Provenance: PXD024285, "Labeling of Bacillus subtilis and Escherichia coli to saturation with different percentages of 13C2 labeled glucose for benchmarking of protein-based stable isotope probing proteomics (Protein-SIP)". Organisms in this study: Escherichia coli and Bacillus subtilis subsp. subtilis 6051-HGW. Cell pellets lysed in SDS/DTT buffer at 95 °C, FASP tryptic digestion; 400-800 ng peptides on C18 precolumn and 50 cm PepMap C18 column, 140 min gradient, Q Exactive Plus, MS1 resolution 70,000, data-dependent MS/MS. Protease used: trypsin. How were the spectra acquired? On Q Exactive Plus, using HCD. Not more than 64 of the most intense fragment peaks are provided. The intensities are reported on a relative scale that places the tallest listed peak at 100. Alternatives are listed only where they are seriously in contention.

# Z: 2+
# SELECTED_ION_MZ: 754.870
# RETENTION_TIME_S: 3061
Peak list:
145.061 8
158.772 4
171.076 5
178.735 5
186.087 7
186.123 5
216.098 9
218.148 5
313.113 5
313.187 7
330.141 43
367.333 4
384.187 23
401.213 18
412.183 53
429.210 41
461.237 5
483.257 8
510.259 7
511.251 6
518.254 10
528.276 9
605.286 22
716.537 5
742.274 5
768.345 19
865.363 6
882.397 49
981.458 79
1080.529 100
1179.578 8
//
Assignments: 218.148 = y2 +AK, 461.237 = y4 +NE, 518.254 = y5 +G, 605.286 = y6 +S, 768.345 = y7 +Y, 882.397 = y8 +N, 981.458 = y9 +V, 1080.529 = y10 +V, 1179.578 = y11 +V, 145.061 = b2 +SG, 216.098 = b3 +A, 330.141 = b4 +N, 429.210 = b5 +V, 528.276 = b6 +V, 865.363 = y8-NH3, 313.113 = b4-NH3, 412.183 = b5-NH3, 510.259 = b6-H2O, 511.251 = b6-NH3, 401.213 = a5, 186.087 = internal AN, 313.187 = internal NVV
Match: SGANVVVNYSGNEAK - secure, 99%
Modified residues: none | Calculated monoisotopic mass: 1507.7267 Da | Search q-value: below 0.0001 | Organism: Bacillus subtilis | Residues the ladder does not order: S1-G2, N12-E13, A14-K15